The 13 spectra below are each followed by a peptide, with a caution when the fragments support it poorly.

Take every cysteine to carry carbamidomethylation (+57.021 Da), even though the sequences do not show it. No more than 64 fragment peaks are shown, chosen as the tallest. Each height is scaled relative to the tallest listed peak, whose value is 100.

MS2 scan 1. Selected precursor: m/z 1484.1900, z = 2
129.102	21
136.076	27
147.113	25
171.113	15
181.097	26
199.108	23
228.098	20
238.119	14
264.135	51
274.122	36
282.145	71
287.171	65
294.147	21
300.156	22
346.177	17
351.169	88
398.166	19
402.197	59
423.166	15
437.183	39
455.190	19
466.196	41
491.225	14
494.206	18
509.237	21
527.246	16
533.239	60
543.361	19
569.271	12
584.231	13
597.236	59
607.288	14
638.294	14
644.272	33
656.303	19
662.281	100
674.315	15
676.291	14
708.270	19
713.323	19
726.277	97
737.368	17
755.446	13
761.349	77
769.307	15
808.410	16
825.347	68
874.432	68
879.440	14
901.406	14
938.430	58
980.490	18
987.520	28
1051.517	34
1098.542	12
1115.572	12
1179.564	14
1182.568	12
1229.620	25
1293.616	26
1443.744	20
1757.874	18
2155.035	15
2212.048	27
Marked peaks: [(129.102, "y1-H2O"), (147.113, "y1"), (228.098, "b3-H2O"), (282.145, "internal PTT-H2O"), (287.171, "y3-CH4SO"), (294.147, "y2"), (300.156, "internal PTT"), (351.169, "y3"), (398.166, "internal PGGGE"), (402.197, "y4-CH4SO"), (455.190, "internal PGGGEG"), (466.196, "y4"), (527.246, "b6-H2O"), (533.239, "y5-CH4SO"), (597.236, "y5"), (662.281, "y6-CH4SO"), (674.315, "b7-H2O"), (708.270, "y6-H2O"), (726.277, "y6"), (761.349, "y7-CH4SO"), (825.347, "y7"), (874.432, "y8-CH4SO"), (938.430, "y8"), (987.520, "y9-CH4SO"), (1051.517, "y9"), (1115.572, "y10-CH4SO"), (1179.564, "y10"), (1229.620, "y11-CH4SO"), (1293.616, "y11"), (1443.744, "y13-CH4SO"), (1757.874, "y16-CH4SO"), (2155.035, "y21-CH4SO"), (2212.048, "y22-CH4SO")]
Peptide: SSAPTTFGPGGGEGEQTLNQLLVEMDGM[+15.9949]K - probable
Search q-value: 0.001; Residues whose order the peaks leave open: S1-L18

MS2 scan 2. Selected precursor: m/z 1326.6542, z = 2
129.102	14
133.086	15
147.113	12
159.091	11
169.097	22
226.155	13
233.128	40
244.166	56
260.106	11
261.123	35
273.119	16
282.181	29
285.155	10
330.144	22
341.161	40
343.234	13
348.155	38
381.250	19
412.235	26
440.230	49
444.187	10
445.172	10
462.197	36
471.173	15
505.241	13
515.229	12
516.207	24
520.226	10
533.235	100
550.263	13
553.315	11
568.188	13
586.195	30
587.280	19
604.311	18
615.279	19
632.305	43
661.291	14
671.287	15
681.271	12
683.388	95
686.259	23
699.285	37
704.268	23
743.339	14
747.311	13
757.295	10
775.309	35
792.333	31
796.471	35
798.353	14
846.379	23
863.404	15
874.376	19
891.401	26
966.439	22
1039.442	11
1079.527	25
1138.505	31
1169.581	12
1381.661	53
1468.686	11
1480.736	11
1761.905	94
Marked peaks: [(129.102, "y1-H2O"), (147.113, "y1"), (159.091, "imm. W"), (226.155, "y2-H2O"), (244.166, "y2"), (260.106, "b3"), (273.119, "internal SNA"), (282.181, "internal PAI"), (285.155, "internal NAV"), (330.144, "internal PYS-H2O"), (341.161, "internal PGW"), (343.234, "y3"), (348.155, "internal PYS"), (381.250, "internal VPAI"), (440.230, "internal PGWV"), (462.197, "internal PYSN"), (471.173, "internal PDEE"), (520.226, "b5"), (533.235, "internal PYSNA"), (586.195, "internal PDEED"), (632.305, "internal PYSNAV"), (683.388, "y6"), (699.285, "internal PDEEDL"), (704.268, "b7-NH3"), (775.309, "b8-NH3"), (792.333, "b8"), (796.471, "y7"), (863.404, "a9"), (874.376, "b9-NH3"), (891.401, "b9"), (1169.581, "y10"), (1381.661, "y12"), (1480.736, "y13"), (1761.905, "y16")]
Peptide: MGAPYSNAVPAIVPDEEDLPGWVPK - confident
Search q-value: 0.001; Residues whose order the peaks leave open: M1-A3, P4-Y5, S6-A8, P10-I12, P14-D15, E16-D18, P20-W22

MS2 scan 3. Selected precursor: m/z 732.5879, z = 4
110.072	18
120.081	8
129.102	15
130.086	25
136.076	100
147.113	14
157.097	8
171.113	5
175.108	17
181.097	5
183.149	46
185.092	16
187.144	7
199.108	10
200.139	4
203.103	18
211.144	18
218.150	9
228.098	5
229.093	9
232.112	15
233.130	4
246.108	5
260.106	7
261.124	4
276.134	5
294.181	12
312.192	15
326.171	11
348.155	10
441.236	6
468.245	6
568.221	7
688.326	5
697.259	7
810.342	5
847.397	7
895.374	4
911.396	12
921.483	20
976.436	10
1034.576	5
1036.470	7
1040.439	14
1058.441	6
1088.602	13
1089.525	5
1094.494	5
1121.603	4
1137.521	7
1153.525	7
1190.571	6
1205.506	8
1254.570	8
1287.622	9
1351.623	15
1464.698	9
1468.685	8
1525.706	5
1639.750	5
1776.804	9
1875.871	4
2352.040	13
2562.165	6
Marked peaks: [(110.072, "imm. H"), (120.081, "imm. F"), (129.102, "y1-H2O"), (130.086, "y1-NH3"), (136.076, "imm. Y"), (147.113, "y1"), (175.108, "a2"), (183.149, "internal PI-CO"), (185.092, "b2-H2O"), (200.139, "y2-H2O"), (203.103, "b2"), (211.144, "internal PI"), (218.150, "y2"), (233.130, "internal YP-CO"), (261.124, "internal YP"), (326.171, "internal PID"), (348.155, "b3-H2O"), (468.245, "y4"), (688.326, "y6"), (1036.470, "y9"), (1137.521, "y10"), (1468.685, "y13"), (1525.706, "y14"), (1639.750, "y15"), (1776.804, "y16"), (1875.871, "y17"), (2352.040, "y21"), (2562.165, "y23")]
Peptide: TTYPIDETMVHNGPPHTSNFGYSYAK - confident
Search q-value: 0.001; Residues whose order the peaks leave open: P4-I5, D6-M9, P14-H16, S18-F20, G21-Y22, S23-Y24

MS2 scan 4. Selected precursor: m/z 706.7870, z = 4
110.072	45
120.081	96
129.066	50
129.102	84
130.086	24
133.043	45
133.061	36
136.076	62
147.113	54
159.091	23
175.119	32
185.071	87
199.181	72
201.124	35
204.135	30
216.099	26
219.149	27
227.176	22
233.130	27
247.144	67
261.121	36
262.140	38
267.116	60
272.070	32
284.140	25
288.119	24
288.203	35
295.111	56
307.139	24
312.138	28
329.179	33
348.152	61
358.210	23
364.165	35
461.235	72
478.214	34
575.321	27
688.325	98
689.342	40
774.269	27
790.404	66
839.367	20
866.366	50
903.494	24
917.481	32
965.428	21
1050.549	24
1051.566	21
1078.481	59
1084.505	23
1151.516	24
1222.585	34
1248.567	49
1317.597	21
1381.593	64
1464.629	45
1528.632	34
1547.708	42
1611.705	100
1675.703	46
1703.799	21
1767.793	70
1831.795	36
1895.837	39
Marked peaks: [(110.072, "imm. H"), (120.081, "imm. F"), (129.102, "y1-H2O"), (130.086, "y1-NH3"), (133.043, "imm. C(cam)"), (136.076, "imm. Y"), (147.113, "y1"), (204.135, "y2"), (272.070, "b2-H2O"), (288.119, "internal TGE"), (364.165, "y3"), (1317.597, "y11-CH4SO"), (1381.593, "y11"), (1464.629, "y12-CH4SO"), (1528.632, "y12"), (1611.705, "y13-CH4SO"), (1675.703, "y13"), (1767.793, "y15-CH4SO"), (1831.795, "y15")]
Peptide: ECTGEQCGAGVFM[+15.9949]AVM[+15.9949]EDRHYCGK - probable
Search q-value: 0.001; Residues whose order the peaks leave open: E1-A9, G10-V11, A14-Y21

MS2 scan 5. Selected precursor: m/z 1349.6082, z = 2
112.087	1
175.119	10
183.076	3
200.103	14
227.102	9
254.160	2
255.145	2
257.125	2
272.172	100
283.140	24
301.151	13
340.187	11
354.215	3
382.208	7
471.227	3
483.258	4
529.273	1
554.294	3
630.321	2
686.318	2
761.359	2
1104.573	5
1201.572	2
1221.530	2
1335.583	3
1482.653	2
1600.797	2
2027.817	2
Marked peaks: [(112.087, "imm. R-NH3"), (175.119, "y1"), (183.076, "b2-NH3"), (200.103, "b2"), (227.102, "internal PE"), (254.160, "y2-H2O"), (255.145, "y2-NH3"), (272.172, "y2"), (283.140, "b3-H2O"), (301.151, "b3"), (340.187, "internal PEL"), (382.208, "b4-H2O"), (471.227, "internal PELM"), (529.273, "y5"), (630.321, "y6"), (686.318, "internal PELMSQ"), (761.359, "y7"), (1221.530, "y11"), (1335.583, "y12"), (1482.653, "y13")]
Peptide: AQTVPELMSQMFNSQNMMTAADPR - probable
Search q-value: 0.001; Residues whose order the peaks leave open: A1-Q2, V4-M11, S14-M17, A20-D22

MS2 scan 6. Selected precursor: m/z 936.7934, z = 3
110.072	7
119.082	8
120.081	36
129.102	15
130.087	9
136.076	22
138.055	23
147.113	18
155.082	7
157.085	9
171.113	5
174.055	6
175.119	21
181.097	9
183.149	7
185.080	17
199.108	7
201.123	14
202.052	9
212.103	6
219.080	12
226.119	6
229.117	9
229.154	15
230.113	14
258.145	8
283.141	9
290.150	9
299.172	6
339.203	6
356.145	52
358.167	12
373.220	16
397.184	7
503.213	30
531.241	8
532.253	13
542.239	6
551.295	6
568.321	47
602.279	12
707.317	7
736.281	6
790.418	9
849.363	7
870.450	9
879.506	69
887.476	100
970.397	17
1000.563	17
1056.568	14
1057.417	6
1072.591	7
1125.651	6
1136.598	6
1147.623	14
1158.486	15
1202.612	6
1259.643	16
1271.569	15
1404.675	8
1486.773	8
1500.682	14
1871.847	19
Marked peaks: [(120.081, "imm. F"), (136.076, "imm. Y"), (175.119, "y1"), (212.103, "b2-CH4SO"), (283.141, "internal QPG"), (299.172, "internal GQI"), (397.184, "internal PGGAGG"), (551.295, "y5-NH3"), (568.321, "y5"), (736.281, "b6"), (849.363, "b7"), (879.506, "y8"), (1125.651, "y10")]
Peptide: M[+15.9949]QQM[+15.9949]GQIFQPGGAGGYFVPTIPPAQR - possible

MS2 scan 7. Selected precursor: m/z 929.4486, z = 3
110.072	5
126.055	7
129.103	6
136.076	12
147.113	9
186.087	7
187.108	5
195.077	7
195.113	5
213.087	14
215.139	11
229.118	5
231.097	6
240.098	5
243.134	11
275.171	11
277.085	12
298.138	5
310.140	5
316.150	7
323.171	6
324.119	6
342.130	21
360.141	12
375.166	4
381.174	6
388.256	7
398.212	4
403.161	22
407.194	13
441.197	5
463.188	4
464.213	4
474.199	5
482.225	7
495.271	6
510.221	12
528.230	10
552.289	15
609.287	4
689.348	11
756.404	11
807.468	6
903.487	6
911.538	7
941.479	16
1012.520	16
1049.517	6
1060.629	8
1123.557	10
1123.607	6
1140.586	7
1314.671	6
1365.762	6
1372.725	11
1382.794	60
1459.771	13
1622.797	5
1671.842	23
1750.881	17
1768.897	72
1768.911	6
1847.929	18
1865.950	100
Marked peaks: [(110.072, "imm. H"), (129.103, "y1-H2O"), (147.113, "y1"), (187.108, "internal VS"), (195.113, "internal PP"), (213.087, "b2-H2O"), (215.139, "internal TI"), (229.118, "internal EV"), (231.097, "b2"), (277.085, "internal EM[+15.9949]"), (298.138, "internal EVS-H2O"), (310.140, "internal PPD"), (316.150, "internal EVS"), (342.130, "b3-H2O"), (360.141, "b3"), (398.212, "y3"), (407.194, "internal PPPD"), (441.197, "b4-H2O"), (463.188, "internal SVEM[+15.9949]"), (495.271, "y4"), (528.230, "b5-H2O"), (552.289, "y5"), (689.348, "y6"), (903.487, "y8"), (1372.725, "y13"), (1459.771, "y14"), (1671.842, "y16"), (1750.881, "y17-H2O"), (1768.897, "y17"), (1847.929, "y18-H2O"), (1865.950, "y18")]
Peptide: ETEVSVEM[+15.9949]PPPDSPTGTITLHGPHNK - confident
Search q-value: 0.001; Residues whose order the peaks leave open: E1-T2, V4-M8, P11-D12, P14-I18, T19-L20, H24-N25

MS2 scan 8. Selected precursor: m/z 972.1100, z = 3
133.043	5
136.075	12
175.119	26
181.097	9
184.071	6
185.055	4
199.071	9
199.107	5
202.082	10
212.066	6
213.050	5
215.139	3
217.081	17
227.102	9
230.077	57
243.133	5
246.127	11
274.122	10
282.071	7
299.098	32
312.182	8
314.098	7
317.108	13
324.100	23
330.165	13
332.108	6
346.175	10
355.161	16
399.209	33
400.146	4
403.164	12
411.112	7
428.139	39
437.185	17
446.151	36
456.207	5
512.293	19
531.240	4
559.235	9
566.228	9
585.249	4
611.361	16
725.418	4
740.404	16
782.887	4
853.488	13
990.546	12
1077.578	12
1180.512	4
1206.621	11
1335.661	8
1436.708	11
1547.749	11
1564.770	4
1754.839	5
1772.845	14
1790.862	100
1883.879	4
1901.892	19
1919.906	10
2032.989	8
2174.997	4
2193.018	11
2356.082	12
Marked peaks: [(133.043, "imm. C(cam)"), (136.075, "imm. Y"), (175.119, "y1"), (199.071, "internal SE-H2O"), (199.107, "internal EP-CO"), (202.082, "a2"), (212.066, "b2-H2O"), (213.050, "b2-NH3"), (215.139, "internal EI-CO"), (217.081, "internal SE"), (227.102, "internal EP"), (230.077, "b2"), (243.133, "internal EI"), (246.127, "internal CL-CO"), (274.122, "internal CL"), (299.098, "b3-H2O"), (314.098, "internal DSE-H2O"), (317.108, "b3"), (324.100, "internal YC"), (330.165, "internal SEI"), (332.108, "internal DSE"), (355.161, "internal PEQ"), (399.209, "y3"), (403.164, "internal CLE"), (428.139, "b4-H2O"), (437.185, "internal IYC"), (446.151, "b4"), (456.207, "internal PEQT"), (512.293, "y4"), (531.240, "a5"), (559.235, "b5"), (566.228, "internal EIYC"), (585.249, "internal PEQTE"), (611.361, "y5"), (740.404, "y6"), (782.887, "y13++"), (853.488, "y7"), (990.546, "y8"), (1077.578, "y9"), (1206.621, "y10"), (1335.661, "y11"), (1436.708, "y12"), (1547.749, "y13-NH3"), (1564.770, "y13"), (1772.845, "y15-H2O"), (1790.862, "y15"), (1901.892, "y16-H2O"), (1919.906, "y16"), (2032.989, "y17"), (2174.997, "y18-H2O"), (2193.018, "y18"), (2356.082, "y19")]
Peptide: NDSEIYCLEPEQTEESHLEVISHR - confident
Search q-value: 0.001; Residues whose order the peaks leave open: N1-D2, P10-E11, S22-H23

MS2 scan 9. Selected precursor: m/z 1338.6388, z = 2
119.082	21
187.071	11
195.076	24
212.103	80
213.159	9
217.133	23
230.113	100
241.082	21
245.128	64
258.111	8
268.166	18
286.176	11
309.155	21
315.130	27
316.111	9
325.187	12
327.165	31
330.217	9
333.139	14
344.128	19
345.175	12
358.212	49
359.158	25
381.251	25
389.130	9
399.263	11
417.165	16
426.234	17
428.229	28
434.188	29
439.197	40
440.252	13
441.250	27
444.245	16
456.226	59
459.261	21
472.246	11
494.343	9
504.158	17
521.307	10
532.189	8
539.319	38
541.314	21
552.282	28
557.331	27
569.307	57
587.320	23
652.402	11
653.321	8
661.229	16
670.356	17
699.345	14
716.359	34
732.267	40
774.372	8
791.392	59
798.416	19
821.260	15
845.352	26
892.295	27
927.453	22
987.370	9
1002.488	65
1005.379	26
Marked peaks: [(187.071, "y2-H2O"), (268.166, "internal SVV-H2O"), (286.176, "internal SVV"), (309.155, "internal PNP"), (315.130, "y3-H2O"), (316.111, "y3-NH3"), (325.187, "internal IPN"), (327.165, "b4-H2O"), (333.139, "y3"), (344.128, "internal PMD"), (345.175, "b4"), (358.212, "internal PFI"), (359.158, "internal TQE"), (389.130, "internal CPM"), (399.263, "internal SVVL"), (417.165, "y4-NH3"), (426.234, "b5-H2O"), (434.188, "y4"), (444.245, "b5"), (456.226, "internal PNPF"), (459.261, "internal PFIT"), (504.158, "internal CPMD"), (532.189, "internal PMDGM"), (539.319, "b6-H2O"), (557.331, "b6"), (569.307, "internal PNPFI"), (587.320, "internal PFITQ"), (652.402, "b7-H2O"), (661.229, "internal PMDGME"), (670.356, "internal PNPFIT"), (716.359, "internal PFITQE"), (774.372, "y7-NH3"), (791.392, "y7"), (1002.488, "y9")]
Peptide: GTSVVLICPMDGMEAIPNPFITQEG - probable
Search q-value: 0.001; Residues whose order the peaks leave open: G1-V4, I7-I16, P17-N18, P19-I21, Q23-G25

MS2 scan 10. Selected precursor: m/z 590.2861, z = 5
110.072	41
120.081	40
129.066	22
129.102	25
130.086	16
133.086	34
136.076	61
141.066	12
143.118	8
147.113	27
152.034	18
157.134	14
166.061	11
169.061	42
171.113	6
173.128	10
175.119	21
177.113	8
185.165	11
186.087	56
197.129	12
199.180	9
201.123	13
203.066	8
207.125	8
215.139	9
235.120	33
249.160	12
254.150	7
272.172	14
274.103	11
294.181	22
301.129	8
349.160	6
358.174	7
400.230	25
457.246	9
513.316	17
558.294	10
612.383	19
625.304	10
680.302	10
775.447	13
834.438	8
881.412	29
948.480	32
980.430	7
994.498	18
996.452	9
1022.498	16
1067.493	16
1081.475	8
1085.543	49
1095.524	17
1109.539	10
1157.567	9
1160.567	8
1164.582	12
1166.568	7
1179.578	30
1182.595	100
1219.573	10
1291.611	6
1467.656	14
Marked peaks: [(110.072, "imm. H"), (120.081, "imm. F"), (129.102, "y1-H2O"), (130.086, "y1-NH3"), (136.076, "imm. Y"), (143.118, "internal AV-CO"), (147.113, "y1"), (169.061, "b2-NH3"), (171.113, "internal AV"), (173.128, "internal LS-CO"), (186.087, "b2"), (197.129, "internal LT-H2O"), (201.123, "internal LS"), (203.066, "internal SD"), (207.125, "internal PH-CO"), (215.139, "internal LT"), (235.120, "internal PH"), (274.103, "internal SDA"), (294.181, "y2"), (301.129, "internal HY"), (349.160, "internal PHN"), (457.246, "y3"), (558.294, "y4"), (834.438, "y6"), (948.480, "y7"), (1085.543, "y8"), (1164.582, "y9-H2O"), (1179.578, "y20-H2O++"), (1182.595, "y9")]
Peptide: GQLSDALTHYHAAVEGDPHNYLTYFK - probable
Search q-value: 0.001; Residues whose order the peaks leave open: G1-Q2, L3-D17, Y21-L22

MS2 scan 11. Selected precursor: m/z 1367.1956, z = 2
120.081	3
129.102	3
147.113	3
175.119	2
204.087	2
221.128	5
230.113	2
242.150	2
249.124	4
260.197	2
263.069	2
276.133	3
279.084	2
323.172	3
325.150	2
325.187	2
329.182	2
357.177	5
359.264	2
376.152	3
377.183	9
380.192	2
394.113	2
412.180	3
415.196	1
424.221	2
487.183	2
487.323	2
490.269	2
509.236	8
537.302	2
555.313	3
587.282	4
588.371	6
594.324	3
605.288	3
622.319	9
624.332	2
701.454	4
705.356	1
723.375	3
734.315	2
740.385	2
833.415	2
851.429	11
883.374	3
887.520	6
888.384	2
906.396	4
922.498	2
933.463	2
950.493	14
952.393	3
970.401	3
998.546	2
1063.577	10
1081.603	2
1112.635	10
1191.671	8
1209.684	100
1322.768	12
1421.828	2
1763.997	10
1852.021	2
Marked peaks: [(120.081, "imm. F"), (129.102, "y1-H2O"), (147.113, "y1"), (221.128, "a2"), (230.113, "internal TQ"), (242.150, "internal QL"), (249.124, "b2"), (260.197, "y2"), (263.069, "internal DM[+15.9949]"), (276.133, "internal FQ"), (279.084, "internal M[+15.9949]M"), (323.172, "internal PPQ"), (329.182, "internal TQV"), (357.177, "internal QLD"), (359.264, "y3"), (376.152, "internal LDM[+15.9949]"), (377.183, "b3"), (380.192, "internal PPQG"), (394.113, "internal DM[+15.9949]M"), (412.180, "internal PQGE"), (487.323, "y4"), (490.269, "b4"), (509.236, "internal PPQGE"), (555.313, "internal PSGTVL"), (587.282, "b5-H2O"), (588.371, "y5"), (605.288, "b5"), (622.319, "internal PPQGEI"), (701.454, "y6"), (734.315, "b6-H2O"), (883.374, "b7"), (887.520, "y8"), (952.393, "b8-H2O"), (970.401, "b8"), (998.546, "y9-NH3"), (1112.635, "y10"), (1191.671, "y11-H2O"), (1209.684, "y11"), (1322.768, "y12"), (1421.828, "y13"), (1763.997, "y17")]
Peptide: TFQLDM[+15.9949]MSPSGTVLPPQGEITQVLK - probable; else TFQLDMM[+15.9949]SPSGTVLPPQGEITQVLK - unlikely
The site of the modification is ambiguous.
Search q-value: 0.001; Residues whose order the peaks leave open: T1-F2, M6-M7, P9-T12, P16-Q17, G18-E19

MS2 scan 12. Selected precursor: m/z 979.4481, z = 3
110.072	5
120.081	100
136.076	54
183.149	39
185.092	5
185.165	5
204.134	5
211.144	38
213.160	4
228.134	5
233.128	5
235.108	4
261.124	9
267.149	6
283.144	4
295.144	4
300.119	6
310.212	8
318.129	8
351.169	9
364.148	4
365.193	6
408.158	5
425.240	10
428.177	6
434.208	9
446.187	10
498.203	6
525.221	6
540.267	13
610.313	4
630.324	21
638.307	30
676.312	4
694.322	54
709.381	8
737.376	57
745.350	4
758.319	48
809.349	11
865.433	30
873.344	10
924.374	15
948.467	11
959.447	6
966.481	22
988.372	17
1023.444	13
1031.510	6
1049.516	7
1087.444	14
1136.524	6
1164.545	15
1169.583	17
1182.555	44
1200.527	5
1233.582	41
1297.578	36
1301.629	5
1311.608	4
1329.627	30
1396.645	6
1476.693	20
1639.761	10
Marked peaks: [(110.072, "imm. H"), (120.081, "imm. F"), (136.076, "imm. Y"), (183.149, "internal PL-CO"), (185.165, "internal LV-CO"), (204.134, "y2"), (211.144, "internal PL"), (213.160, "internal LV"), (228.134, "internal VQ"), (233.128, "internal YP-CO"), (261.124, "internal YP"), (267.149, "internal FF-CO"), (295.144, "internal FF"), (300.119, "internal TTD-H2O"), (310.212, "internal PLV"), (318.129, "internal TTD"), (351.169, "y3"), (364.148, "internal TDF"), (365.193, "b4"), (408.158, "internal PYM[+15.9949]"), (425.240, "internal PLVD"), (428.177, "y7-H2O++"), (434.208, "y4-CH4SO"), (446.187, "internal QTTD"), (498.203, "y4"), (525.221, "b5"), (540.267, "internal PLVDD"), (610.313, "a6"), (638.307, "b6"), (694.322, "y6-CH4SO"), (709.381, "a7"), (737.376, "b7"), (758.319, "y6"), (809.349, "y7-CH4SO"), (865.433, "b8"), (873.344, "y7"), (924.374, "y8-CH4SO"), (948.467, "b9-H2O"), (966.481, "b9"), (988.372, "y8"), (1023.444, "y9-CH4SO"), (1049.516, "b10-H2O"), (1087.444, "y9"), (1136.524, "y10-CH4SO"), (1164.545, "b11-H2O"), (1182.555, "b11"), (1200.527, "y10"), (1233.582, "y11-CH4SO"), (1297.578, "y11"), (1301.629, "a12"), (1311.608, "b12-H2O"), (1329.627, "b12"), (1396.645, "y12-CH4SO"), (1476.693, "b13"), (1639.761, "b14")]
Peptide: HGGLCLVQTTDFFYPLVDDPYM[+15.9949]M[+15.9949]GK - confident
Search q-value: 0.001; Residues whose order the peaks leave open: H1-L4, T10-D11, P20-Y21, G24-K25

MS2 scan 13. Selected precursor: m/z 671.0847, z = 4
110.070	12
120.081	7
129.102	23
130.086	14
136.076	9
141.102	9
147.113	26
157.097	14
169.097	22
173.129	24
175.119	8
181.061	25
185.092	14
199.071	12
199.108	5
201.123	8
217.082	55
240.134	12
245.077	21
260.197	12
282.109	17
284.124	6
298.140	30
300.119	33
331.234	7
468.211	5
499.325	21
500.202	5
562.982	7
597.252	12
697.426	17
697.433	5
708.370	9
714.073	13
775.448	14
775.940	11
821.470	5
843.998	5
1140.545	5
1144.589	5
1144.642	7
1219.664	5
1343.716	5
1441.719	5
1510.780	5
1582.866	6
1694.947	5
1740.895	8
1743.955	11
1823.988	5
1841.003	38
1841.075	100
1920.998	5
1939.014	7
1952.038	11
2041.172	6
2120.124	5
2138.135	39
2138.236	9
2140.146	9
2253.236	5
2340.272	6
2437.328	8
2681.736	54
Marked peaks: [(110.070, "imm. H"), (129.102, "y1-H2O"), (130.086, "y1-NH3"), (147.113, "y1"), (217.082, "a2"), (240.134, "internal PAA"), (245.077, "b2"), (260.197, "y2"), (282.109, "internal PSD-H2O"), (284.124, "internal DPA"), (298.140, "internal PAE"), (300.119, "internal PSD"), (331.234, "y3"), (468.211, "internal PSDPA"), (499.325, "y5"), (562.982, "y17+++"), (597.252, "internal PSDPAE"), (697.426, "y7"), (1743.955, "y18"), (1823.988, "y19-NH3"), (1841.003, "y19"), (1952.038, "y20-H2O"), (2120.124, "y22-H2O"), (2138.135, "y22")]
Peptide: DEPSDPAEPGHGSRPPSASLPTPAALK - probable
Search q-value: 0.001; Residues whose order the peaks leave open: D1-E2, P3-D5, P6-E8, H11-L20, P21-T22, P23-A24

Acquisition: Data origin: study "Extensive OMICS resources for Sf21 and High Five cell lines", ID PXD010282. The study covers Spodoptera frugiperda and Trichoplusia ni. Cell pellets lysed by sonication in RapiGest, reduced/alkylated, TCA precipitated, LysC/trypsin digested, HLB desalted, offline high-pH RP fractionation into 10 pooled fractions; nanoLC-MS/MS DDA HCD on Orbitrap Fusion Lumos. The digestion used trypsin. Processing: isotope clusters collapsed and converted to charge 1; other peaks left as measured.